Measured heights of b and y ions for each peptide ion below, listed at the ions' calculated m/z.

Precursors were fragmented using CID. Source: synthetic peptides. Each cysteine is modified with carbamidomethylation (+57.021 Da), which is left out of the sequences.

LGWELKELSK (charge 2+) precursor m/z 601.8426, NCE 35
545.301, 1000 [y9 2+]
516.790, 970 [y8 2+]
717.451, 480 [y6]
846.493, 470 [y7]
476.271, 240 [y4]
486.235, 230 [b4]
969.540, 230 [b8]
1056.572, 200 [b9]
347.229, 170 [y3]
856.456, 160 [b7]
234.145, 130 [y2]
357.192, 120 [b3]
1032.572, 90 [y8]
528.790, 60 [b9 2+]
727.414, 60 [b6]
1089.594, 50 [y9]
423.750, 30 [y7 2+]
485.274, 20 [b8 2+]
428.732, 10 [b7 2+]

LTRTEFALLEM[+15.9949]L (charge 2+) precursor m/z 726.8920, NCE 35
661.345, 1000 [b11 2+]
670.350, 430 [y11 2+]
932.520, 390 [b8]
1045.604, 350 [b9]
634.348, 180 [y5]
819.436, 180 [b7]
705.385, 170 [y6]
1174.647, 150 [b10]
521.264, 140 [y4]
408.180, 110 [y3]
279.137, 90 [y2]
748.399, 90 [b6]
587.827, 80 [b10 2+]
619.826, 80 [y10 2+]
371.240, 60 [b3]
852.454, 60 [y7]
472.288, 50 [b4]
601.330, 50 [b5]
1082.544, 50 [y9]
466.764, 40 [b8 2+]
523.306, 40 [b9 2+]
410.222, 10 [b7 2+]
981.496, 10 [y8]
1321.682, 10 [b11]

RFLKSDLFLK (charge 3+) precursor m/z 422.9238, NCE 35
417.261, 1000 [b3]
545.356, 540 [b4]
520.349, 400 [y4]
374.211, 370 [b6 2+]
722.408, 340 [y6]
407.265, 240 [y3]
635.376, 180 [y5]
560.829, 160 [b9 2+]
147.113, 150 [y1]
316.698, 150 [b5 2+]
361.708, 120 [y6 2+]
130.602, 100 [y2 2+]
260.197, 100 [y2]
304.177, 100 [b2]
504.287, 100 [b8 2+]
260.678, 70 [y4 2+]
273.182, 60 [b4 2+]
430.753, 50 [b7 2+]
747.415, 50 [b6]
482.297, 30 [y8 2+]
632.388, 30 [b5]
860.499, 30 [b7]
555.832, 20 [y9 2+]
204.136, 10 [y3 2+]
1007.567, 10 [b8]

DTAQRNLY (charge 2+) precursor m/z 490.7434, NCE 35
347.188, 1000 [y5 2+]
693.368, 804 [y5]
565.309, 661 [y4]
764.405, 643 [y6]
382.706, 500 [y6 2+]
217.082, 268 [b2]
288.119, 214 [b3]
416.178, 196 [b4]
433.230, 196 [y7 2+]
409.208, 36 [y3]

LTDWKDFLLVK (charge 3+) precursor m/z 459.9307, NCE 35
582.327, 1000 [y9 2+]
632.850, 690 [y10 2+]
524.813, 660 [y8 2+]
215.139, 130 [b2]
330.166, 80 [b3]
359.265, 70 [y3]
431.773, 60 [y7 2+]
734.445, 60 [y6]
472.349, 40 [y4]
516.245, 40 [b4]
619.418, 40 [y5]
147.113, 20 [y1]
246.181, 20 [y2]
380.187, 20 [b6 2+]
453.721, 20 [b7 2+]
510.263, 20 [b8 2+]
862.540, 20 [y7]
322.674, 10 [b5 2+]
566.805, 10 [b9 2+]
616.340, 10 [b10 2+]
906.436, 10 [b7]

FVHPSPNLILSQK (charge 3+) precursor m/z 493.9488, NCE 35
475.287, 1000 [y4]
446.737, 750 [b8 2+]
588.372, 310 [y5]
892.468, 260 [b8]
503.279, 220 [b9 2+]
481.256, 190 [b4]
559.821, 180 [b10 2+]
362.203, 170 [y3]
294.689, 120 [y5 2+]
390.195, 100 [b7 2+]
548.822, 100 [y10 2+]
779.383, 90 [b7]
384.203, 70 [b3]
456.779, 70 [y8 2+]
701.456, 60 [y6]
351.231, 30 [y6 2+]
568.288, 30 [b5]
667.367, 30 [b12 2+]
1005.552, 30 [b9]
603.338, 20 [b11 2+]
238.147, 10 [y4 2+]
275.171, 10 [y2]

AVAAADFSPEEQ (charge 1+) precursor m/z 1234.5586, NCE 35
1088.490, 1000 [b11]
502.214, 760 [y4]
733.352, 610 [b8]
589.246, 440 [y5]
1064.453, 250 [y10]
993.416, 190 [y9]
922.379, 180 [y8]
959.447, 170 [b10]
736.315, 140 [y6]
851.342, 140 [y7]
646.320, 90 [b7]
499.251, 30 [b6]
405.162, 20 [y3]
830.404, 20 [b9]

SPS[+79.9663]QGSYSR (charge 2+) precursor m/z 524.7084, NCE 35
569.268, 1000 [y5]
481.192, 580 [y8 2+]
697.326, 530 [y6]
512.246, 520 [y4]
185.092, 420 [b2]
425.214, 290 [y3]
864.325, 250 [y7]
262.151, 190 [y2]
432.666, 160 [y7 2+]
352.090, 130 [b3]
480.149, 130 [b4]
175.119, 60 [y1]
349.167, 40 [y6 2+]
537.170, 40 [b5]
787.266, 30 [b7]
624.203, 20 [b6]
874.298, 20 [b8]
285.138, 10 [y5 2+]

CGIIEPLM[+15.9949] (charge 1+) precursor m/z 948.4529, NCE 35
376.190, 1000 [y3]
783.407, 520 [b7]
573.270, 290 [b5]
505.233, 220 [y4]
618.317, 100 [y5]
331.143, 70 [b3]
279.137, 60 [y2]
670.323, 60 [b6]
444.228, 40 [b4]
731.401, 10 [y6]

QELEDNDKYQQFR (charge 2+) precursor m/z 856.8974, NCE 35
728.347, 1000 [y11 2+]
869.463, 806 [y6]
741.368, 722 [y5]
549.770, 611 [y8 2+]
1098.533, 611 [y8]
578.305, 444 [y4]
1213.560, 389 [y9]
607.283, 306 [y9 2+]
792.868, 250 [y12 2+]
450.246, 222 [y3]
671.805, 194 [y10 2+]
844.332, 194 [b7]
615.262, 167 [b5]
1342.602, 167 [y10]
984.490, 139 [y7]
729.305, 111 [b6]
1455.686, 111 [y11]
322.187, 83 [y2]
972.427, 83 [b8]
492.749, 56 [y7 2+]
500.235, 56 [b4]
769.842, 56 [b12 2+]
1263.549, 56 [b10]
371.193, 28 [b3]
696.307, 28 [b11 2+]
1135.490, 28 [b9]
1538.676, 28 [b12]

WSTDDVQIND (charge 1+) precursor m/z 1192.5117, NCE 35
945.431, 1000 [b8]
1059.474, 970 [b9]
832.347, 460 [b7]
704.289, 180 [b6]
489.230, 150 [y4]
588.299, 110 [y5]
605.220, 110 [b5]
919.400, 90 [y8]
490.193, 70 [b4]
1006.432, 50 [y9]
703.326, 40 [y6]
818.353, 30 [y7]

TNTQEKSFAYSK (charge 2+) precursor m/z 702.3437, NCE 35
594.798, 1000 [y10 2+]
830.441, 580 [y7]
959.483, 510 [y8]
1170.543, 360 [b10]
397.208, 330 [y3]
468.245, 280 [y4]
615.314, 280 [y5]
234.145, 260 [y2]
585.775, 240 [b10 2+]
1007.479, 230 [b9]
1188.589, 230 [y10]
574.247, 220 [b5]
1087.542, 220 [y9]
651.820, 200 [y11 2+]
216.098, 160 [b2]
1257.575, 150 [b11]
936.442, 100 [b8]
789.374, 90 [b7]
317.146, 80 [b3]
445.204, 70 [b4]
629.291, 70 [b11 2+]
544.275, 40 [y9 2+]
504.243, 20 [b9 2+]